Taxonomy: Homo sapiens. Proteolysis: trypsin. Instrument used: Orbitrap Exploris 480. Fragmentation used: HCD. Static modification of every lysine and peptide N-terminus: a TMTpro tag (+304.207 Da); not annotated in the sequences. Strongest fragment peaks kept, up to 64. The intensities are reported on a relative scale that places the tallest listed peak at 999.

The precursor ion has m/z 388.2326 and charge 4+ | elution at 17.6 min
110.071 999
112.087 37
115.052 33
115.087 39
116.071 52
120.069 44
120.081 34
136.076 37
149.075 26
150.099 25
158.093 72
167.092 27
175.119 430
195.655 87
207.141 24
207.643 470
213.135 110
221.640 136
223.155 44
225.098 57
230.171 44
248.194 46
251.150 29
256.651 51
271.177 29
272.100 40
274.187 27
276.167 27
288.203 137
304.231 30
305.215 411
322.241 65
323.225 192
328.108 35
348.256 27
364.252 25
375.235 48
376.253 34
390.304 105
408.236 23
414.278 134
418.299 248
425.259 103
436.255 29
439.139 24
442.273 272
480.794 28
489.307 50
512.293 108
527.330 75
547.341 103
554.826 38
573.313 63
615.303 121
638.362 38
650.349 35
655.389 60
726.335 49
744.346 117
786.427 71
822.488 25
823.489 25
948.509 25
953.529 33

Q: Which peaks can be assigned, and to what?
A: 175.119 [y1], 288.203 [y2], 425.259 [y3], 213.135 [y3(2+)], 512.293 [y4], 256.651 [y4(2+)], 418.299 [b1], 158.093 [y1-17], 271.177 [y2-17], 408.236 [y3-17], 390.304 [a1], 223.155 [internal-HL-28], 225.098 [internal-SH], 251.150 [internal-HL], 110.071 [immonium H], 112.087 [immonium R-17], 120.081 [immonium F], 305.215 [cleaved tag]

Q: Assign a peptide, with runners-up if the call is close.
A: LTFASTLSHLR
Estimated probability: 95%

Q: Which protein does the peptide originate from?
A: DNA-directed RNA polymerase II subunit RPB2 (POLR2B, P30876), residues 473 to 483.